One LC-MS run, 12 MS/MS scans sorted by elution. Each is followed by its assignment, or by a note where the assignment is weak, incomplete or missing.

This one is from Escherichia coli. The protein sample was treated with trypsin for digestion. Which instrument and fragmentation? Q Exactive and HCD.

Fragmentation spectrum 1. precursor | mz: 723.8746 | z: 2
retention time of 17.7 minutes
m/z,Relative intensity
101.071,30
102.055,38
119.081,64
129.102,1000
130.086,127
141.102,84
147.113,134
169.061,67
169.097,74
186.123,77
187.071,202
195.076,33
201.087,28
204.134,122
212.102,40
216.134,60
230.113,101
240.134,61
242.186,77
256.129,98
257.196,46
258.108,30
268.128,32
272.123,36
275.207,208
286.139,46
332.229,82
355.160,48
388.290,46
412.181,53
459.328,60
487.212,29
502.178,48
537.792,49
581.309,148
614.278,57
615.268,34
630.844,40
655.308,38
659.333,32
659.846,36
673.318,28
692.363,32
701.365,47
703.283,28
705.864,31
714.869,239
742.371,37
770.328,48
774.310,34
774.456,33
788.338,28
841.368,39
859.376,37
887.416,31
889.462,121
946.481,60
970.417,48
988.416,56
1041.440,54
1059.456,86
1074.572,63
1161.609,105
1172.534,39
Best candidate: EGVSK[+57.0215]DDAEALKK - 55% / EGVSKD[+57.0215]DAEALKK - 20%
Too few site-determining ions to place the modification firmly.
Identified fragments for the first candidate:
y1-H2O 129.10
precursor-H2O++ 714.87
y2 275.21
b2 187.07
y10++ 581.31
y1 147.11
y1-NH3 130.09
y8 889.46
y10 1161.61
b10 1059.46
int LK 242.19
b2-H2O 169.06
y9 1074.57
y4 459.33
b9 988.42
b10-H2O 1041.44
y9++ 537.79
b9-H2O 970.42
b7-H2O 770.33
b4-H2O 355.16
y3 388.29
b3 286.14
y2-H2O 257.20
y11++ 630.84
b11 1172.53
b8-H2O 841.37
a1 102.06
b6-H2O 655.31
b8 859.38
int AEA 272.12
b3-H2O 268.13
int K[+57.0215]DDA 487.21
b6 673.32
b7 788.34
int AE 201.09

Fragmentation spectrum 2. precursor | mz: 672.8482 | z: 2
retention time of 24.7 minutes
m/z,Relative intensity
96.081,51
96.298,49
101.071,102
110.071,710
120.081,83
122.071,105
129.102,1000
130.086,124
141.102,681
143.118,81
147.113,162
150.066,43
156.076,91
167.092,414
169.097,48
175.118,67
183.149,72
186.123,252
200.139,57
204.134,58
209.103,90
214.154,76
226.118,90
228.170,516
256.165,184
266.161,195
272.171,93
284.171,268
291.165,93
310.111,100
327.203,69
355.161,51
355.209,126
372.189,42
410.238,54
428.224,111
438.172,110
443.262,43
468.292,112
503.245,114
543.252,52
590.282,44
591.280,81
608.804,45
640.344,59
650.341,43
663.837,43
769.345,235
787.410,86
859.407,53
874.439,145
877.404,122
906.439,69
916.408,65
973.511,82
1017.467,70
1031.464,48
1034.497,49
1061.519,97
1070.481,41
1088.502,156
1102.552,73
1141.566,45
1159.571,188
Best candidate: [+57.0215]-KGEVSFGDIAHK - 65% / K[+57.0215]GEVSFGDIAHK - 10%
Too few site-determining ions to place the modification firmly.
Identified fragments for the first candidate:
y1-H2O 129.10
imm. H 110.07
y2 284.17
b1 186.12
y2-H2O 266.16
y11 1159.57
y1 147.11
y8 874.44
y3 355.21
y1-NH3 130.09
b8 877.40
y4 468.29
b10 1061.52
b2-NH3 226.12
y7 787.41
imm. F 120.08
y9 973.51
b11-NH3++ 591.28
y10 1102.55
y6 640.34
b3-NH3 355.16
y11-H2O 1141.57
precursor-H2O++ 663.84
b3 372.19

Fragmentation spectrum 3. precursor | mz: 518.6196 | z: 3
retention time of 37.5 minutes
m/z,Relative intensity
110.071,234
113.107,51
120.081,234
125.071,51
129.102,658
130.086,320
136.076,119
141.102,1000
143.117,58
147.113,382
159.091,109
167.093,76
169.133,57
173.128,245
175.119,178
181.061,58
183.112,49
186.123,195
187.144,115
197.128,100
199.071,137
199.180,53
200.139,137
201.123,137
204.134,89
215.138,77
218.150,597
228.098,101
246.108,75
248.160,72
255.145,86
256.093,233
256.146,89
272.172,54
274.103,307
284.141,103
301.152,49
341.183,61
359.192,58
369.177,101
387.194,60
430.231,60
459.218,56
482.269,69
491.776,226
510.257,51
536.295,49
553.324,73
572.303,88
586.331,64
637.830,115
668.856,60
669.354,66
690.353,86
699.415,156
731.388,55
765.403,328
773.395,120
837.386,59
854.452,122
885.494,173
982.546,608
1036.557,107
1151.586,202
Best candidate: K[+58.0055]NGTLPWLRPDAK - 65%
Identified fragments:
y1-H2O 129.10
y8 982.55
y2 218.15
y1 147.11
int PWLRPD 765.40
y1-NH3 130.09
y8++ 491.78
y7 885.49
y6 699.42
y2-H2O 200.14
y2-NH3 201.12
imm. W 159.09
b5 572.30
y3++ 167.09
int PWLR 553.32
int LRPD 482.27
b6 669.35
y5 586.33
b11++ 668.86
y4 430.23
b4 459.22
b2 301.15

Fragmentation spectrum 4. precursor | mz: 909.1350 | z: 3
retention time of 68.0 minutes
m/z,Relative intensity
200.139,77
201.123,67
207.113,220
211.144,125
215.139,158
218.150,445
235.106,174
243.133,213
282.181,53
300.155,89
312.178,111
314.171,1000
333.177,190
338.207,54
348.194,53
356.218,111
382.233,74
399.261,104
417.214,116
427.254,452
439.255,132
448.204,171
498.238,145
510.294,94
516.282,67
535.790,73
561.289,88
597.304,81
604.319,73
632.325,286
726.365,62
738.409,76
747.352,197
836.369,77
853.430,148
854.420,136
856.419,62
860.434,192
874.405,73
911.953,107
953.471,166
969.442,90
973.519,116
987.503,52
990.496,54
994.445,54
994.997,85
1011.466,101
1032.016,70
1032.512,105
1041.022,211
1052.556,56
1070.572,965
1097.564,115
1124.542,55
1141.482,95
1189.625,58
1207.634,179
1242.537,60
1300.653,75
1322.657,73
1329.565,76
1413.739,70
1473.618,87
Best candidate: no confident match

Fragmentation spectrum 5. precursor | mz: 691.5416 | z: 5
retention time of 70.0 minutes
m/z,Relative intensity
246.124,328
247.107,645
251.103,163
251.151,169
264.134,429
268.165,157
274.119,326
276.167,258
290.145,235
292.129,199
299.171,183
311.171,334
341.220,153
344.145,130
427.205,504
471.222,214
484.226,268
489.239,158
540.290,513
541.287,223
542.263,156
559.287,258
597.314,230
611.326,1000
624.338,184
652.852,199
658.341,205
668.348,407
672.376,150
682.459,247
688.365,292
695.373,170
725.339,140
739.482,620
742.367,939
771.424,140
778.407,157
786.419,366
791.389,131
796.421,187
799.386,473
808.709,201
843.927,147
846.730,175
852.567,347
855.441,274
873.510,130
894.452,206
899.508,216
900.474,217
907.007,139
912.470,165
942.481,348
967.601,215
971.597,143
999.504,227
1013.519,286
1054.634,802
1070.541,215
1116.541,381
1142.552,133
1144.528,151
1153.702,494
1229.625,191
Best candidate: QYITALNIIHYMH[+57.0215]DKYSYEASLMALHDR - 15% / QYITALNIIH[+57.0215]YMHDKYSYEASLMALHDR - 15%
Too few site-determining ions to place the modification firmly.
Identified fragments for the first candidate:
y5 611.33
y6 742.37
y4 540.29
y3 427.21
a2 264.13
b7-H2O 786.42
y8 942.48
b2-H2O 274.12
y9 1013.52
b5-H2O 559.29
y2 290.15
b8-NH3 900.47
b8-H2O 899.51
y19+++ 808.71
b2 292.13
int ALN 299.17
b4-NH3 489.24
int KYSY 542.26
int LNI 341.22
b6-H2O 672.38
y6-NH3 725.34
y10 1142.55

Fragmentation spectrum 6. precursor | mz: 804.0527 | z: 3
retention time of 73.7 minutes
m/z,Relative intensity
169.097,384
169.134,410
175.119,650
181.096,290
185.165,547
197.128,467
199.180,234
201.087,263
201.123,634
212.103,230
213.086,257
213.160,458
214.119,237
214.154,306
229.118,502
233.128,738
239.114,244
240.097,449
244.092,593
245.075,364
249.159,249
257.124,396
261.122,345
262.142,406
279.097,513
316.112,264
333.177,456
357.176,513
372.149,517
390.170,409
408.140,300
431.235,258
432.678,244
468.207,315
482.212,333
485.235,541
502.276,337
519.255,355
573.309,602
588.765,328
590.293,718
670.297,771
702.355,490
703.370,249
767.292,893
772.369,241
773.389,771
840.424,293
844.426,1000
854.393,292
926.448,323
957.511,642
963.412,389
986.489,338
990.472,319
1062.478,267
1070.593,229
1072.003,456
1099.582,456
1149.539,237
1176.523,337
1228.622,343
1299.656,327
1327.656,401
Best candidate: IDQK[+58.0055]IYDEAELEMALAWADK - 30%
Identified fragments:
y5 590.29
a2 201.12
b3 357.18
b2 229.12
y3 333.18
y2 262.14
y4 519.26
b14++ 854.39
y6 703.37

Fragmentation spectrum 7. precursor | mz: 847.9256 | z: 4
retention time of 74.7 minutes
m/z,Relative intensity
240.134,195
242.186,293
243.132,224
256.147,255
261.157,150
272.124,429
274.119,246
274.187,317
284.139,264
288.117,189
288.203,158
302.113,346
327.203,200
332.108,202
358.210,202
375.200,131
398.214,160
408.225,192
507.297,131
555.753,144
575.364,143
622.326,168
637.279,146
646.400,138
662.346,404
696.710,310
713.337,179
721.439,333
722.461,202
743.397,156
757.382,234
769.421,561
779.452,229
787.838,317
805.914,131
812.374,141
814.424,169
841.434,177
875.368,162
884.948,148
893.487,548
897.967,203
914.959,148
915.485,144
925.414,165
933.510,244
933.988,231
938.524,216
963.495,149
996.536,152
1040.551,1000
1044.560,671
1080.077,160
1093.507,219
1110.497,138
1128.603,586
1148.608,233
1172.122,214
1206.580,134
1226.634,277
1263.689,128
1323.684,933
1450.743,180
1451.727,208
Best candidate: VTGETNTDDLSPAPDAWSRPDIPLH[+57.0215]ALAMLK - 30%
Identified fragments:
y18++ 1044.56
y20++ 1128.60
y18+++ 696.71
y2-H2O 242.19
y16++ 938.52
y21++ 1172.12
b3-H2O 240.13
y19++ 1080.08
y5 575.36
y6 646.40

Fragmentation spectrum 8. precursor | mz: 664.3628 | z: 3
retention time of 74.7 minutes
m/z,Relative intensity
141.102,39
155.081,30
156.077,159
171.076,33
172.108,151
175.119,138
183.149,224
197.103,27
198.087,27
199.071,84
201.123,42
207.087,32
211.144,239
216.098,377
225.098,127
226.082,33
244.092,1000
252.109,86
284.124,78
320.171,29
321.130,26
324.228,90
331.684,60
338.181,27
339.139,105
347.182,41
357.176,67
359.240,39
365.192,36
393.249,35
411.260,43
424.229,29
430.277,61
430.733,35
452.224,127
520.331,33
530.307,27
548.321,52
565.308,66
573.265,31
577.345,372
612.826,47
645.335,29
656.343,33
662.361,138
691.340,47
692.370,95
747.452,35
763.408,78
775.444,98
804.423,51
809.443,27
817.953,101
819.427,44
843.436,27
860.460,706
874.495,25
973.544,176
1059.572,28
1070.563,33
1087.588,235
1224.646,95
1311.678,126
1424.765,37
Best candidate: [+57.0215]-ADLPLLSHNLPADFAALR - 70%
Identified fragments:
b2 244.09
y8 860.46
a2 216.10
y5 577.35
int LP 211.14
y10 1087.59
int LP-CO 183.15
y9 973.54
int PLLSHN 662.36
y1 175.12
int LSHN 452.22
int SH 225.10
y12 1311.68
int SHN 339.14
y15++ 817.95
y6 692.37
y11 1224.65
int LPL 324.23
int HN 252.11
y7 763.41
int PAD 284.12
b3 357.18
y4 430.28
int PLLSH 548.32
y11++ 612.83
int PLLS 411.26
int LS 201.12
y3 359.24
y13 1424.77
int HNL 365.19
y8++ 430.73
y10-NH3 1070.56
b2-H2O 226.08
y12++ 656.34
int SH-H2O 207.09
int PADFAA 573.27
int LSH-H2O 320.17
y15-NH3++ 809.44
y8-NH3 843.44
int SH-CO 197.10
int LSH 338.18
int SHN-H2O 321.13
y16++ 874.50

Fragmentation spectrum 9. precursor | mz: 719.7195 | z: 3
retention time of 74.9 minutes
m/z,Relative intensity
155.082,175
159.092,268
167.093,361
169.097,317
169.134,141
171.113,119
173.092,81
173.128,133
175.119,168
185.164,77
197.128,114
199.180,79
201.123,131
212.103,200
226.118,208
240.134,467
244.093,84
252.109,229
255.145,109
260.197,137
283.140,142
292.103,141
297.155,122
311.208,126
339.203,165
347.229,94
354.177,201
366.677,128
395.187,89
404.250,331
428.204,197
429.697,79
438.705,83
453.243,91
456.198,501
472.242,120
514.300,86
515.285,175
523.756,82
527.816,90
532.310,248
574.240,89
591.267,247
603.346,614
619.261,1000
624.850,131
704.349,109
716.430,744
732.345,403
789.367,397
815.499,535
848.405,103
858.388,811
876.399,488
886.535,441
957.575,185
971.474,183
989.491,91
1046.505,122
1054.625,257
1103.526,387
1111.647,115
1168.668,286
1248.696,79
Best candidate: [+57.0215]-HGGFYLGSIGGPAAVLAQGSIK - 40% / H[+57.0215]GGFYLGSIGGPAAVLAQGSIK - 30%
Too few site-determining ions to place the modification firmly.
Identified fragments for the first candidate:
b5 619.26
b8-H2O 858.39
y7 716.43
y6 603.35
y8 815.50
b4 456.20
b8 876.40
int PAA 240.13
y9 886.54
b6 732.35
b7 789.37
b11 1103.53
a1 167.09
y4 404.25
int PA 169.10
y13 1168.67
y11 1054.63
y5 532.31
a5 591.27
b2 252.11
int GPA 226.12
int GGP 212.10
a4 428.20
y10 957.58
b9-H2O 971.47
int GP 155.08
y5-NH3 515.29
int PAAV 339.20
int GGPA 283.14
y2 260.20
int SI-CO 173.13
int SI 201.12
b6++ 366.68
b10 1046.51
int GPAA 297.16
int LG 171.11
y12 1111.65
a6 704.35
a8 848.41
y3 347.23
b9 989.49
y11++ 527.82
b7++ 395.19
y5-H2O 514.30
b8++ 438.71
b10++ 523.76
b8-H2O++ 429.70

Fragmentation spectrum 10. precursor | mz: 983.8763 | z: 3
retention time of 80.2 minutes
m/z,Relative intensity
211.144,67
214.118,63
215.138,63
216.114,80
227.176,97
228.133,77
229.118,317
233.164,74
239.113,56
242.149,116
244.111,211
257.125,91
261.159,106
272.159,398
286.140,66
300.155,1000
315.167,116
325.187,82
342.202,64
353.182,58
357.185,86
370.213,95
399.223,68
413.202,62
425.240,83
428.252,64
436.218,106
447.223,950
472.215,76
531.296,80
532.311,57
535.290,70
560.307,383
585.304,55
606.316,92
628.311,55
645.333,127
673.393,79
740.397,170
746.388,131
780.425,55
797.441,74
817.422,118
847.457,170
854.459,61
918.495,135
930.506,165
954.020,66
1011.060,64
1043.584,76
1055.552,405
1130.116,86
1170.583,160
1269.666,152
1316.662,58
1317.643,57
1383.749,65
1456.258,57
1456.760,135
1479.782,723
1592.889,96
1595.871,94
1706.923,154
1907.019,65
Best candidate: GAALTTFISLAGSYLVLMPNNPRAGGISR as its M+2 isotope - 40%
Identified fragments:
y6 560.31
y12 1269.67
y20++ 1043.58
b19 1907.02

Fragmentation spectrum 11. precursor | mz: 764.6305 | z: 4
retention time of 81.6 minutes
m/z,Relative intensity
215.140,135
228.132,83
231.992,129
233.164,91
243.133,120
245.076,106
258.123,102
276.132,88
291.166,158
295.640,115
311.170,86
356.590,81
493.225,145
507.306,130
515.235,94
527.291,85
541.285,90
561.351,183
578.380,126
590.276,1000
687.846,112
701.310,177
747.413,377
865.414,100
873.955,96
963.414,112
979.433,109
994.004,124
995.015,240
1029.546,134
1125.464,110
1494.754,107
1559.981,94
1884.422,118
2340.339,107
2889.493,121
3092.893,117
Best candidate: AWDEYLKAWFALHLLEAMFQPSDSGK as its M+2 isotope - 90%
Identified fragments:
y6 590.28
y7-NH3 701.31
y3 291.17
y5 493.23
int LE-CO 215.14
b17++ 1029.55
b16++ 994.00
int LE 243.13
y6++ 295.64
y9-NH3 979.43
b12 1494.75
int DE 245.08
b2 258.12
y8 865.41
int FQ 276.13

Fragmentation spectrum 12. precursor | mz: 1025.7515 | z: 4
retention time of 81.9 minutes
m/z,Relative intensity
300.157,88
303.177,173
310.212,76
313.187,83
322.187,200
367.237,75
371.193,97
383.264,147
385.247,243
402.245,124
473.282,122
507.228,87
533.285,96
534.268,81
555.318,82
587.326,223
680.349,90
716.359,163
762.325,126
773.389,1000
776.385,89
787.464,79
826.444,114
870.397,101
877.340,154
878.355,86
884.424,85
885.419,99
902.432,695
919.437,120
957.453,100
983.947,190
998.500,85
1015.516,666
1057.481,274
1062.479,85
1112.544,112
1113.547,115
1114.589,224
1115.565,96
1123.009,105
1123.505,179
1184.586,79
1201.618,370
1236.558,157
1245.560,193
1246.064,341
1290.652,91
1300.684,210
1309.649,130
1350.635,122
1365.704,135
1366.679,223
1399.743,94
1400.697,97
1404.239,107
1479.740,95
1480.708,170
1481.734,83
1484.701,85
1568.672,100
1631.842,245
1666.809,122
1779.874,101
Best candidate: GFYAEHDGK[+58.0055]PFFDGLVEFMTSGPIVVSVLEGENAVQR - 30%
Identified fragments:
y7 773.39
y8 902.43
y9 1015.52
y11 1201.62
int VVSV 385.25
y10 1114.59
y5 587.33
y12 1300.68
b19++ 1123.51
y2 303.18
b8 877.34
y3 402.25
y4 473.28
y13 1399.74
int LEG 300.16
int VEFM 507.23
b27-H2O++ 1484.70
y8-H2O 884.42
y11-NH3 1184.59
int PIV 310.21